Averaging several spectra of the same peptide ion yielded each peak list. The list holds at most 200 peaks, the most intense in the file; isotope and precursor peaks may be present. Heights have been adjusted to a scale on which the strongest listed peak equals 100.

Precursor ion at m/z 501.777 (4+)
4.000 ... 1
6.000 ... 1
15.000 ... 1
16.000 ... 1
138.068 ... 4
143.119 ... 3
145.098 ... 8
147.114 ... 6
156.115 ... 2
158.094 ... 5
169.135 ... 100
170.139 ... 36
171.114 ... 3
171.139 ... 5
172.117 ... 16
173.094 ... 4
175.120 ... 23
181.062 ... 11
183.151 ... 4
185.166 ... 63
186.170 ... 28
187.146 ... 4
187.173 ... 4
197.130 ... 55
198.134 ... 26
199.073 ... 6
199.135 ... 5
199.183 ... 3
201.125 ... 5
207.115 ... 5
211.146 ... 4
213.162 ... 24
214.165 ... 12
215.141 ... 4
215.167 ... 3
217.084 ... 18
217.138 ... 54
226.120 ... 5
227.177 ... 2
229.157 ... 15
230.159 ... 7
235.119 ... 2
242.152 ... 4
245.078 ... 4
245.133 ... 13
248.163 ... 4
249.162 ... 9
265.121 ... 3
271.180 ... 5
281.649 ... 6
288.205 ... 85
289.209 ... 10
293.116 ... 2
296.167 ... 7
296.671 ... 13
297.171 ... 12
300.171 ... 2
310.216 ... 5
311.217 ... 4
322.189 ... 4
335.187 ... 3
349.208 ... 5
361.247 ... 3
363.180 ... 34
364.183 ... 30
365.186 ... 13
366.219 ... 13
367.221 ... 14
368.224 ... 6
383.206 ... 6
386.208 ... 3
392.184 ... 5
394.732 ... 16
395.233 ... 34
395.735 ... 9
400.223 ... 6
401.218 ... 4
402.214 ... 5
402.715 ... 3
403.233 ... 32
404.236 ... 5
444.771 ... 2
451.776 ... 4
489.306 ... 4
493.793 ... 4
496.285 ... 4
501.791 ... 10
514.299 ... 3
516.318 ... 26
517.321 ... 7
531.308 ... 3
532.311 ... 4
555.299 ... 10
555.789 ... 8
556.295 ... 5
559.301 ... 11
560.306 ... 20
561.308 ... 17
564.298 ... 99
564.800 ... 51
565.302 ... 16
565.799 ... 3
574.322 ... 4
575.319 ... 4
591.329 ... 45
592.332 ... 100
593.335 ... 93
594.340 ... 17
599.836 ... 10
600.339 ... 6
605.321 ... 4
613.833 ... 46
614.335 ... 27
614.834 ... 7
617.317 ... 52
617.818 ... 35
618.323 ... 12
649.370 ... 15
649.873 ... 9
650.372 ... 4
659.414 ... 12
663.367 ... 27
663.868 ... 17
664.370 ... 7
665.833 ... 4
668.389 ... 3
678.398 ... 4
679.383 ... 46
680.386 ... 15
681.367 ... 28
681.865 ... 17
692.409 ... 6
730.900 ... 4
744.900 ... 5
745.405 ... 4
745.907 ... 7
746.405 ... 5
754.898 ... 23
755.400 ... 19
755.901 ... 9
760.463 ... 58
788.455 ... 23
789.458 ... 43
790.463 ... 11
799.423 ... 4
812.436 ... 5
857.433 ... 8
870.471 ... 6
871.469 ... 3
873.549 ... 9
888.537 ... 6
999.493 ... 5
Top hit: KGNTISTPRGDVVYLDLR [99%]
PTMs: none
Cleavages seen: 11 of 17
Stretches of unproven order: K1-N3, S6-P8, R9-D11
Interpreted peaks:
* 175.12 = y1
* 288.21 = y2
* 403.23 = y3
* 516.32 = y4
* 679.38 = y5
* 745.91 = y13^2+
* 300.17 = b3
* 401.22 = b4
* 514.30 = b5
* 400.22 = b8^2+
* 564.30 = b11^2+
* 613.83 = b12^2+
* 663.37 = b13^2+
* 744.90 = b14^2+
* 158.09 = y1-NH3
* 271.18 = y2-NH3
* 386.21 = y3-NH3
* 383.21 = b4-H2O
* 555.79 = b11-NH3^2+
* 605.32 = b12-NH3^2+
* 392.18 = int(YLD)
* 289.21 = y2 isotope
* 404.24 = y3 isotope
* 517.32 = y4 isotope
* 556.30 = b11-NH3^2+ isotope
* 564.80 = b11^2+ isotope
* 565.30 = b11^2+ 2nd isotope
* 565.80 = b11^2+ 3rd isotope
* 614.34 = b12^2+ isotope
* 614.83 = b12^2+ 2nd isotope
* 663.87 = b13^2+ isotope
* 664.37 = b13^2+ 2nd isotope
* 680.39 = y5 isotope
* 745.41 = b14^2+ isotope
* 746.41 = y13^2+ isotope

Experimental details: The sample is from Escherichia coli. The method of fragmentation was HCD.